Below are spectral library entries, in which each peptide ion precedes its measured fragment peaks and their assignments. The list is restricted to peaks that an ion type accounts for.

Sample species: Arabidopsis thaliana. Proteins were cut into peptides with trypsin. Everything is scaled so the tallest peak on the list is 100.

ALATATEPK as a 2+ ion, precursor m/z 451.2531
717.377 : 100 <y7>
157.133 : 85 <a2>
244.165 : 62 <y2>
646.340 : 41 <y6>
185.128 : 38 <b2>
545.291 : 19 <y5>
699.365 : 18 <y7-H2O>
355.197 : 11 <y3-H2O>
474.254 : 10 <y4>
147.112 : 10 <y1>
226.154 : 8 <y2-H2O>
173.092 : 7 <internal-AT>
442.246 : 4 <p-H2O²⁺>
155.081 : 3 <internal-AT-H2O>
256.165 : 3 <b3>
145.097 : 3 <internal-AT-CO>
373.210 : 3 <y3>
350.184 : 2 <y7-H2O²⁺>
Assignment confidence: 99%

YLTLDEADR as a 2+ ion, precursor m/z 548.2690
819.383 : 100 <y7>
249.159 : 48 <a2>
605.253 : 32 <y5>
718.337 : 24 <y6>
490.225 : 22 <y4>
277.155 : 17 <b2>
175.119 : 12 <y1>
187.144 : 8 <internal-LT-CO>
360.191 : 8 <b3-H2O>
215.140 : 6 <internal-LT>
378.202 : 6 <b3>
361.183 : 5 <y3>
Assignment confidence: 99%

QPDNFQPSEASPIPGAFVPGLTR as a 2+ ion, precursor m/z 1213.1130
1204.104 : 100 <p-H2O²⁺>
1695.903 : 87 <y17>
1014.572 : 44 <y10>
543.324 : 29 <y5>
585.230 : 29 <b5-NH3>
1224.706 : 23 <y12>
1311.743 : 16 <y13>
1382.779 : 12 <y14>
713.289 : 10 <b6-NH3>
1823.961 : 10 <y18>
438.161 : 8 <b4-NH3>
730.315 : 8 <b6>
602.256 : 7 <b5>
712.302 : 6 <b6-H2O>
642.393 : 5 <y6>
789.464 : 5 <y7>
848.460 : 5 <y17²⁺>
1598.851 : 4 <y16>
1971.023 : 4 <y19>
1511.815 : 4 <y15>
1806.921 : 3 <y18-NH3>
1411.654 : 3 <b13>
1882.890 : 3 <b18>
1393.636 : 3 <b13-H2O>
472.202 : 3 <internal-PSEAS>
Assignment confidence: 99%